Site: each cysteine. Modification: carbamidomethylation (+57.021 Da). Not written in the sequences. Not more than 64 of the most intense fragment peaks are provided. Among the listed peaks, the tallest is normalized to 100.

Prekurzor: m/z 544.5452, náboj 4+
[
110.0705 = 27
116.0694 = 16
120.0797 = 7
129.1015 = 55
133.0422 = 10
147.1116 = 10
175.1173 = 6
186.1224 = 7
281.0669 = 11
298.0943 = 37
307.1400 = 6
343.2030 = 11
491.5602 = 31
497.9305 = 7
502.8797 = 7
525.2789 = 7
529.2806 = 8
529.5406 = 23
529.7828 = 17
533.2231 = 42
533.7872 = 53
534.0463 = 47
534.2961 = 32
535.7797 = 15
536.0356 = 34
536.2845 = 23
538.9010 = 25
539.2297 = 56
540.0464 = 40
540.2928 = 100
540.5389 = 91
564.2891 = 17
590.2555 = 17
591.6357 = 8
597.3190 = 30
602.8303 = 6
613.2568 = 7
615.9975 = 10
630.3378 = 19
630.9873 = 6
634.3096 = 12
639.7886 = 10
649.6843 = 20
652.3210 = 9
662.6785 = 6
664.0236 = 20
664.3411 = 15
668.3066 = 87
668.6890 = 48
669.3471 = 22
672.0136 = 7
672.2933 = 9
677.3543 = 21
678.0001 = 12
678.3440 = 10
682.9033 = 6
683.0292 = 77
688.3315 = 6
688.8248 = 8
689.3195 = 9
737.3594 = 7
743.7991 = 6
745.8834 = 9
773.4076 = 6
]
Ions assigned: 540.2928 -> precursor-NH3(4+) | 540.5389 -> precursor-NH3(4+) iso1 | 683.0292 -> y18(3+) | 540.0464 -> precursor-H2O(4+) | 597.3190 -> y15(3+) | 110.0705 -> imm(H) | 664.0236 -> y17(3+) | 630.3378 -> y16(3+) | 564.2891 -> y14(3+) | 343.2030 -> b7(2+) | 745.8834 -> b13(2+) | 186.1224 -> b2 | 737.3594 -> b13-NH3(2+) | 602.8303 -> y10(2+) | 175.1173 -> y1
Proposed peptide: KGTVVAEK(carb)DRPHEGTRPVR (prob. 0.55); K(carb)GTVVAEKDRPHEGTRPVR (prob. 0.10)
Precursor neutral mass: 2174.152 Da

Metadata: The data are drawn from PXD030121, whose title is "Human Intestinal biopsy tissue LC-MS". Source species: Homo sapiens. Protease for the digest: trypsin. Acquired on Orbitrap Exploris 480 with HCD.